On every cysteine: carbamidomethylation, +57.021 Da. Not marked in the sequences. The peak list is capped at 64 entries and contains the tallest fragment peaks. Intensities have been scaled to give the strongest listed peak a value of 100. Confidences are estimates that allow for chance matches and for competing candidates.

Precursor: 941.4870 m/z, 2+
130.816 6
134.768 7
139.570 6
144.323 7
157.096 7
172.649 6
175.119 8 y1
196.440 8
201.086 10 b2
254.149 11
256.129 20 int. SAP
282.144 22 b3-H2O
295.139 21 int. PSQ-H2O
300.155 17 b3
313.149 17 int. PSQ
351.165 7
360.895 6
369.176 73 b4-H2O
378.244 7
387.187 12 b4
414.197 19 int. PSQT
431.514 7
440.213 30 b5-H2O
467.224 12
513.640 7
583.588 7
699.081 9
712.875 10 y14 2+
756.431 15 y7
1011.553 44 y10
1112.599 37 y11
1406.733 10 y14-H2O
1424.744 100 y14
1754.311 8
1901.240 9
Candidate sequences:
  [+42.0106]-ASVSAPSQTAPSPTAALQR (confidence 90%)
Intensity explained: 77%
Backbone bonds with an ion: 8 of 18
Species: Sparus aurata
Neutral mass: 1880.959 Da
Order taken from the database: A1-S2, P6-Q8, A10-S12, P13-Q18

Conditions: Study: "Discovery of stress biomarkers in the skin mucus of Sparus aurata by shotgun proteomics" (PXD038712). Sample: Sparus aurata. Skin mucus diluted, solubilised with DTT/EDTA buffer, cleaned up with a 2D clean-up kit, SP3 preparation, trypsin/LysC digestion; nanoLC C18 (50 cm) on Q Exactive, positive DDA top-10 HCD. Sample conditions: material: skin mucus; treatment: hypoxia. Digestion protease: trypsin. The instrument in this experiment was Q Exactive.